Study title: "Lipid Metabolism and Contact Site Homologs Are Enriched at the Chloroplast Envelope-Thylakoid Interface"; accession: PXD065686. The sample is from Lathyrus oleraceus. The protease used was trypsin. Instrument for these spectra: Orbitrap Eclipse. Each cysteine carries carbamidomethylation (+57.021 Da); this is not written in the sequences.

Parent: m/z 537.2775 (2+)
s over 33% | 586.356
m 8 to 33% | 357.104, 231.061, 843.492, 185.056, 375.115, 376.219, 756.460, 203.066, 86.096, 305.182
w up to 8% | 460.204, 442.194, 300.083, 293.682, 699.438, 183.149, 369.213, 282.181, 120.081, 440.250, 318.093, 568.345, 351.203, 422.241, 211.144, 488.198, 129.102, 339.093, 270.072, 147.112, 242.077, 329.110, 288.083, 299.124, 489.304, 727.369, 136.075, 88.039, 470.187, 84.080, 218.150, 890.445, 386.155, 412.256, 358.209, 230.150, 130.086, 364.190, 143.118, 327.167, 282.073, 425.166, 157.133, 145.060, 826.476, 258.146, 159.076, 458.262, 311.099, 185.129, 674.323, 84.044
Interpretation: DDSGIPIASAK [very strong]
Modifications: none; Elemental formula: C45H76N12O18; Theoretical neutral mass: 1072.5401 Da; Error: +0.4 ppm; Explained intensity: 81%; Bond coverage: 9 of 10; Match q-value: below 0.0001; Protein: Carotene epsilon-monooxygenase, chloroplastic (KIW84_062084, A0A9D5A5C6); Precursor neutral mass: 1072.540 Da
Marked peaks:
y6 586.356
b4-H2O 357.104
b2 231.061
y9 843.492
b4 375.115
y4 376.219
y8 756.460
a2 203.066
Imm-L/I 86.096
y3 305.182
a5 460.204
b3-H2O 300.083
y6^2 293.682
y7 699.438
internal IP-CO 183.149
internal PIAS 369.213
internal PIA 282.181
internal PIASA 440.250
b3 318.093
y6-H2O 568.345
internal IP 211.144
b5 488.198
y1-H2O 129.102
y1 147.112
y5 489.304
a1 88.039
b5-H2O 470.187
Imm-K-NH3 84.080
y2 218.150
y4-H2O 358.209
y1-NH3 130.086
internal IA-CO 157.133
internal SG 145.060
internal SGI 258.146
internal AS 159.076
internal IA 185.129